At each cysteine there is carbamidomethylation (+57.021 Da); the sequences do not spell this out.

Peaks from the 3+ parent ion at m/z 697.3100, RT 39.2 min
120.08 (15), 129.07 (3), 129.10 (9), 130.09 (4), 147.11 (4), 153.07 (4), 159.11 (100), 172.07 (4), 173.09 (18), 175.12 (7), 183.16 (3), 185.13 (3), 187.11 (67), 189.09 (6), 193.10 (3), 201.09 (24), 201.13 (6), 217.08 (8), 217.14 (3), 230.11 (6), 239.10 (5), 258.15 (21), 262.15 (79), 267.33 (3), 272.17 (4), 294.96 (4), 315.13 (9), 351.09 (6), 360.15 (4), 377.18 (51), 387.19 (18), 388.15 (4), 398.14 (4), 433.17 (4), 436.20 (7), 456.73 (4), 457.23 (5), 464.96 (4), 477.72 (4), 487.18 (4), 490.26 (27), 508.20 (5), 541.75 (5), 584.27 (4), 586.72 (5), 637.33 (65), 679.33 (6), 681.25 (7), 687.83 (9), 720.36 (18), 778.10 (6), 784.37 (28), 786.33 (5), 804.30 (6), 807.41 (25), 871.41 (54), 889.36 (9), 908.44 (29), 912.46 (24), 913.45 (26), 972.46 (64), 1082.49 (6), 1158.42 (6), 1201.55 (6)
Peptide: SVAENGDTDTQTSM(ox)FLDSR 90%
Modifications: oxidation on M14; Precursor error: +8.4 ppm; Explained intensity: 76%; Protein's organism: Homo sapiens; Measured neutral mass: 2088.908 Da; Residues the ladder does not order: S1-V2, N5-D9, T10-Q11
Peak identities: 175.12 -> y1; 262.15 -> y2; 377.18 -> y3; 490.26 -> y4; 637.33 -> y5; 784.37 -> y6; 871.41 -> y7; 436.20 -> y7++; 972.46 -> y8; 1201.55 -> y10; 187.11 -> b2; 258.15 -> b3; 387.19 -> b4; 889.36 -> b9; 360.15 -> y3-NH3; 807.41 -> y7-CH4SO; 477.72 -> y8-H2O++; 1082.49 -> y9-H2O; 541.75 -> y9-H2O++; 786.33 -> y14-H2O++; 159.11 -> a2; 172.07 -> int NG; 173.09 -> int AE-CO; 189.09 -> int TS; 201.09 -> int AE; 217.08 -> int DT; 230.11 -> int TQ; 315.13 -> int AEN; 388.15 -> int NGDT; 120.08 -> imm F

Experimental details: Source organism: Homo sapiens. Enzyme used for proteolysis: trypsin. Fragmented using HCD.